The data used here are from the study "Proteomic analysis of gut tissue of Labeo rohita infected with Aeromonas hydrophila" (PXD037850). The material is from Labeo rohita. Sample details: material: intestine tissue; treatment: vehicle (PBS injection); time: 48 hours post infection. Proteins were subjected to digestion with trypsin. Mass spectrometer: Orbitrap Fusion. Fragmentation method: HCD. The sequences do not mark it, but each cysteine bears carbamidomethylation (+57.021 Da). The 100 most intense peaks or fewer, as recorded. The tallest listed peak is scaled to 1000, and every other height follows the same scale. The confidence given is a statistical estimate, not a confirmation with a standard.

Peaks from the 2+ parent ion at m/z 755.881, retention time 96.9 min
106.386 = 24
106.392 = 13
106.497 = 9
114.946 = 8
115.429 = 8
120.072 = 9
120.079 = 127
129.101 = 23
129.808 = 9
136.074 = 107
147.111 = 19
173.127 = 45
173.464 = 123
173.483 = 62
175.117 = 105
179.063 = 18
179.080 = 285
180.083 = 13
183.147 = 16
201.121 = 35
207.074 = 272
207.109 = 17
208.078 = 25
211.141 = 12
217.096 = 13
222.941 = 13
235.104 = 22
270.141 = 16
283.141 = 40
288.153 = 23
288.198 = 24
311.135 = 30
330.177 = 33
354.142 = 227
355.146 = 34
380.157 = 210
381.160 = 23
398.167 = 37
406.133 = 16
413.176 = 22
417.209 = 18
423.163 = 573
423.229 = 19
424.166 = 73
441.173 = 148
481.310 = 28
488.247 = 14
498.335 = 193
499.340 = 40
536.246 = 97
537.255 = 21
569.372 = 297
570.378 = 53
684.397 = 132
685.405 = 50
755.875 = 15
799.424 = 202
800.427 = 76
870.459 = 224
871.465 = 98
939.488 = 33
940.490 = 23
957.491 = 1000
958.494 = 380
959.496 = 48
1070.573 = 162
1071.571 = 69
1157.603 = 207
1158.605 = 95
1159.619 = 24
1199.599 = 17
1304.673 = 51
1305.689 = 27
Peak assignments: 175.117 y1; 288.198 y2; 498.335 y4; 569.372 y5; 684.397 y6; 799.424 y7; 870.459 y8; 957.491 y9; 1070.573 y10; 1157.603 y11; 1304.673 y12; 207.074 b1; 354.142 b2; 441.173 b3; 481.310 y4-NH3; 939.488 y9-H2O; 423.163 b3-H2O; 536.246 b4-H2O; 179.080 a1; 413.176 a3; 755.875 precursor++; 173.127 SI-CO internal; 183.147 PI-CO internal; 201.121 SI internal; 207.109 FS-CO internal; 211.141 PI internal; 217.096 FS-H2O internal; 235.104 FS internal; 270.141 SIS-H2O internal; 288.153 SIS internal; 120.079 Imm-F; 136.074 Imm-Y; 180.083 a1 iso1; 208.078 b1 iso1; 355.146 b2 iso1; 424.166 b3-H2O iso1; 499.340 y4 iso1; 537.255 b4-H2O iso1; 570.378 y5 iso1; 685.405 y6 iso1; 800.427 y7 iso1; 871.465 y8 iso1; 940.490 y9-H2O iso1; 958.494 y9 iso1; 959.496 y9 iso2; 1071.571 y10 iso1; 1158.605 y11 iso1
First choice: [Carbamyl]-YFSISADDAPIIR
Assignment confidence: 90%
PTMs: carbamylation on the N-terminus; Theoretical neutral mass: 1509.7464 Da; Bond coverage: 11 of 12; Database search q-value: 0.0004; Source protein: Protein disulfide-isomerase (H4Q32_005533, A0ABQ8N100); Protein positions: 348-360; Taxon: Labeo rohita; Neutral mass: 1509.747 Da; Residues whose order the peaks leave open: P10-I11